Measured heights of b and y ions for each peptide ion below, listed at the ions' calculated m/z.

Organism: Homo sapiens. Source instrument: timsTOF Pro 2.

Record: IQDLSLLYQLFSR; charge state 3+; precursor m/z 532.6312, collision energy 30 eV
(357.18 84) "b3"
(470.26 100) "b4"
(522.30 56) "y4"
(650.36 46) "y5"
(813.43 75) "y6"

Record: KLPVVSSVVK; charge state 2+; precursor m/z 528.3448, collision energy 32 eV
(242.19 23) "b2"
(432.28 7) "y4"
(519.31 11) "y5"
(618.38 20) "y6"
(624.41 8) "b6"
(711.44 23) "b7"
(717.45 8) "y7"
(810.51 12) "b8"
(814.50 100) "y8"
(909.58 14) "b9"
(927.59 10) "y9"

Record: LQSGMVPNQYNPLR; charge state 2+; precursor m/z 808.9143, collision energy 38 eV
(242.15 47) "b2"
(329.18 53) "b3"
(385.26 49) "y3"
(386.20 52) "b4"
(499.30 78) "y4"
(517.24 32) "b5"
(616.31 100) "b6"
(662.36 38) "y5"
(713.37 42) "b7"
(790.42 30) "y6"
(827.41 29) "b8"
(904.46 24) "y7"
(955.47 50) "b9"
(1001.52 63) "y8"
(1100.58 31) "y9"
(1118.53 30) "b10"
(1231.63 12) "y10"
(1232.57 34) "b11"
(1288.65 18) "y11"
(1375.68 18) "y12"

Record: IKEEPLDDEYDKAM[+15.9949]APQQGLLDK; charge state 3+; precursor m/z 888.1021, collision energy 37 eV
(262.14 94) "y2"
(371.23 95) "b3"
(500.27 87) "b4"
(825.44 30) "b7"
(847.38 100) "b14++"
(898.50 97) "y8"
(940.46 58) "b8"
(1069.50 65) "b9"

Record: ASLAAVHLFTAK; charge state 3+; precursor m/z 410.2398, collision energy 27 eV
(272.16 64) "b3"
(343.20 63) "b4"
(358.71 100) "y6++"
(408.24 73) "y7++"
(443.76 80) "y8++"
(466.27 66) "y4"
(479.28 99) "y9++"
(535.82 82) "y10++"
(579.34 44) "y11++"
(579.35 64) "y5"
(716.41 91) "y6"
(815.48 75) "y7"
(886.51 50) "y8"
(957.55 50) "y9"

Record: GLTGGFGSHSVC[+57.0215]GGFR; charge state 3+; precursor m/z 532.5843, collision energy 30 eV
(379.21 36) "y3"
(436.23 52) "y4"
(460.21 92) "y8++"
(532.24 48) "y10++"
(533.27 45) "b6"
(596.26 100) "y5"
(634.29 91) "y12++"
(662.80 70) "y13++"
(695.33 73) "y6"
(711.32 44) "b15++"
(713.32 83) "y14++"
(782.36 81) "y7"
(901.42 36) "b10"
(919.42 44) "y8"
(1006.45 56) "y9"
(1063.47 35) "y10"
(1267.56 29) "y12"

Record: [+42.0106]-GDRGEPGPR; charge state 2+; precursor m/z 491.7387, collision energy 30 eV
(272.17 46) "y2"
(555.29 73) "y5"
(612.31 70) "y6"
(711.31 52) "b7"
(768.41 52) "y7"
(808.36 100) "b8"

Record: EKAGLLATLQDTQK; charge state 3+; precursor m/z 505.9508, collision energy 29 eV
(376.22 69) "y3"
(619.30 27) "y5"
(629.85 83) "y12++"
(732.39 47) "y6"
(833.44 100) "y7"
(904.47 58) "y8"

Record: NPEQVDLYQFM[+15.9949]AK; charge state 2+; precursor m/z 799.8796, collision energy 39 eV
(218.15 54) "y2"
(341.15 34) "b3"
(365.19 10) "y3"
(469.20 62) "b4"
(512.25 45) "y4"
(568.27 100) "b5"
(640.31 36) "y5"
(683.30 59) "b6"
(796.38 65) "b7"
(803.38 82) "y6"
(916.46 27) "y7"
(1031.49 49) "y8"
(1130.56 49) "y9"
(1258.61 22) "y10"

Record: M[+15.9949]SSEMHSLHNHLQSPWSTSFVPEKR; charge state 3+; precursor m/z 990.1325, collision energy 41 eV
(529.31 41) "y4"
(710.81 46) "b12++"
(719.25 22) "b6"
(774.84 75) "b13++"
(818.35 51) "b14++"
(831.44 100) "y14++"
(862.48 45) "y7"
(919.36 44) "b8"
(963.53 29) "y8"
(1050.56 57) "y9"
(1053.96 20) "b18++"

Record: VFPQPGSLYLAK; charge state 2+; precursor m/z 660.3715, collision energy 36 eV
(494.30 70) "y4"
(569.31 34) "b5"
(607.38 44) "y5"
(751.43 37) "y7"
(848.49 100) "y8"
(989.51 67) "b9"
(1073.60 50) "y10"

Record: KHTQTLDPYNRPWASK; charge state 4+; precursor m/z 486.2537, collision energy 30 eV
(234.14 23) "y2"
(305.18 35) "y3"
(367.21 33) "b3"
(429.73 32) "y7++"
(491.26 37) "y4"
(495.27 42) "b4"
(511.26 54) "y8++"
(559.79 100) "y9++"
(588.31 39) "y5"
(596.32 82) "b5"
(617.30 38) "y10++"
(673.85 34) "y11++"
(709.40 22) "b6"
(724.37 38) "y12++"
(726.37 58) "b12++"
(744.42 26) "y6"
(788.40 45) "y13++"
(824.43 22) "b7"
(838.92 26) "y14++"
(858.46 55) "y7"
(1021.52 22) "y8"
(1118.57 23) "y9"
(1233.60 15) "y10"

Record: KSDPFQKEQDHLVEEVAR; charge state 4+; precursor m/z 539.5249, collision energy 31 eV
(246.16 53) "y2"
(331.16 74) "b3"
(345.22 43) "y3"
(428.21 29) "b4"
(474.27 46) "y4"
(476.76 47) "y8++"
(534.28 52) "y9++"
(575.28 24) "b5"
(598.31 54) "y10++"
(602.29 39) "b10++"
(603.31 100) "y5"
(662.83 69) "y11++"
(670.82 32) "b11++"
(702.38 89) "y6"
(703.34 26) "b6"
(726.88 32) "y12++"
(727.36 52) "b12++"
(815.46 52) "y7"
(831.44 47) "b7"
(864.44 70) "y14++"
(905.93 67) "b15++"
(912.97 46) "y15++"
(952.52 43) "y8"
(955.47 47) "b16++"
(1195.61 23) "y10"
(1203.56 19) "b10"
(1324.65 35) "y11"